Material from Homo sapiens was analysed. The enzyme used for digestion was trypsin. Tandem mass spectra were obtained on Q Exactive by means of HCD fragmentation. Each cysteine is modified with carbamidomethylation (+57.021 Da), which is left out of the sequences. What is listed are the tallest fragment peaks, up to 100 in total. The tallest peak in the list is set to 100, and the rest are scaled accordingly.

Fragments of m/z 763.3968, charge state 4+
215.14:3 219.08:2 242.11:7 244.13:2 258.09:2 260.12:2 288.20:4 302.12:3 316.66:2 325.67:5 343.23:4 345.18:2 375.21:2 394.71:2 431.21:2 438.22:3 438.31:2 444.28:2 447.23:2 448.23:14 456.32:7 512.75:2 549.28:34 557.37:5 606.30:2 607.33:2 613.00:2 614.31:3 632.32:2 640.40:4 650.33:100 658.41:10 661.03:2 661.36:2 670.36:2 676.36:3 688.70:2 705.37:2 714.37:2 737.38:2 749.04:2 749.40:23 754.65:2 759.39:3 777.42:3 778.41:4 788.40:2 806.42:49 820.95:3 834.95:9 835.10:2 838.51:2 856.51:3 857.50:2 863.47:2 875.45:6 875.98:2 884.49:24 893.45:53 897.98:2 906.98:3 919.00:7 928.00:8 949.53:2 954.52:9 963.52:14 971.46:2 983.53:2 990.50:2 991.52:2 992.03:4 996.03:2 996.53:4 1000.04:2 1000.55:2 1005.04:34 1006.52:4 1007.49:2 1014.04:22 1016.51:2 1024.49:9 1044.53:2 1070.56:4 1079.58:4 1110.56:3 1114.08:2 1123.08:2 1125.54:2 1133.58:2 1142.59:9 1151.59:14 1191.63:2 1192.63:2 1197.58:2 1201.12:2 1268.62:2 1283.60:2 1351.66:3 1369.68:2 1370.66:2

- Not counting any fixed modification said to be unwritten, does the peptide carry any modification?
  No modification to report.

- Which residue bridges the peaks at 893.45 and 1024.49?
  The gap comes to 131.04. The residue that fits is methionine (M), residue mass 131.04.

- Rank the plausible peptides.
  TLKLTTPTYGDLNHLVSATMSGVTTCLR
Probability correct: 0.99

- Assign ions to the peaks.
  b2	215.14
int(MS)	219.08
int(SAT-H2O)	242.11
int(SGV)	244.13
int(SAT)	260.12
y2	288.20
y5-H2O++	316.66
y5++	325.67
b3	343.23
int(SGVT)	345.18
y6++	375.21
y7-H2O++	394.71
y3-NH3	431.21
y8-H2O++	438.22
b4-H2O	438.31
int(KLTT)	444.28
y8++	447.23
y3	448.23
b4	456.32
y9++	512.75
y4	549.28
b5	557.37
y5-H2O	632.32
b6-H2O	640.40
y5	650.33
b6	658.41
b19+++	676.36
y6	749.40
b14++	778.41
y7-H2O	788.40
y7	806.42
b15++	834.95
b8-H2O	838.51
b8	856.51
y8-H2O	875.45
b16-NH3++	875.98
b16++	884.49
y8	893.45
b17-H2O++	919.00
b17++	928.00
b18-H2O++	954.52
b18++	963.52
b19-H2O++	1005.04
y19-H2O++	1007.49
b19++	1014.04
y9	1024.49
b20-H2O++	1070.56
b20++	1079.58
b21-H2O++	1114.08
b21++	1123.08
y10	1125.54
b22-H2O++	1142.59
b22++	1151.59
b11	1191.63
b11 iso1	1192.63
b23++	1201.12
y12	1283.60

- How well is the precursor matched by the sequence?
  Calculation gives m/z 763.3967, hence an error of +0.1 ppm.

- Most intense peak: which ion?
  At m/z 650.33: y5, corresponding to the last 5 residues (TTCLR), charge 1+.

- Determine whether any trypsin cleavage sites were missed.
  1, on the C-terminal side of K3.

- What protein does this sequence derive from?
  Tubulin beta-4A chain (TUBB4A, P04350), residues 214 to 241 (other genes whose proteins hold it: 4).